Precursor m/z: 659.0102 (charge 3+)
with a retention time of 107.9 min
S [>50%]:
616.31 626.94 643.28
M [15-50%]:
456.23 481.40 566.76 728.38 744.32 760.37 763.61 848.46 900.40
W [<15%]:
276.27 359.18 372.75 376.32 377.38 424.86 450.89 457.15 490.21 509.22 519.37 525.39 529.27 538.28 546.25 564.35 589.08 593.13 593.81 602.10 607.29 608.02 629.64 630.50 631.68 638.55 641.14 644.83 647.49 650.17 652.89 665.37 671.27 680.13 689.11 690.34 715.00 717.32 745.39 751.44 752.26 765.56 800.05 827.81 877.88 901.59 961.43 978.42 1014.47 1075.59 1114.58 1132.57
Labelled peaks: [(359.18, "y3 +PSR"), (456.23, "y4 +P"), (616.31, "y5 +C[+57.0215]"), (744.32, "y6 +Q"), (372.75, "y6++"), (900.40, "y8 +GV"), (450.89, "y8++"), (1014.47, "y9 +N"), (564.35, "y10++ +L"), (629.64, "y11++ +M"), (490.21, "b2 +[+229.1629]-M[+15.9949]L"), (717.32, "b4 +NI"), (848.46, "b5 +M"), (424.86, "b5++"), (961.43, "b6 +L"), (481.40, "b6++"), (1075.59, "b7 +N"), (538.28, "b7++"), (1132.57, "b8 +G"), (566.76, "b8++"), (760.37, "b11++ +VQC[+57.0215]"), (529.27, "b7-H2O++"), (1114.58, "b8-H2O"), (607.29, "b9-H2O++"), (800.05, "y14++ or b12-H2O++"), (457.15, "y4 isotope"), (745.39, "y6 isotope"), (901.59, "y8 isotope")]
Assignment: [+229.1629]-M[+15.9949]LNIMLNGVQC[+57.0215]PPSR, probability 98%
PTMs: a TMT 6/10/11-plex tag on the N-terminus, oxidation on M1 and carbamidomethylation on C11
Chemical formula: C80[13C]4H144N23[15N]O24S3
Precursor error: +1.8 ppm
Backbone bonds with an ion: 10 of 14
Species: Paratrimastix pyriformis
Order taken from the database: M1-L2, N3-I4, P13-R15

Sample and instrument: The material is from Paratrimastix pyriformis. The sample: material: cells; tmt channels: differential centrifugation subcellular fractions (LOPIT). Protease used: trypsin. Peptides were fragmented with CID and the spectra were recorded on Orbitrap Fusion. Fragments were measured at unit resolution, so match them within 0.5 m/z.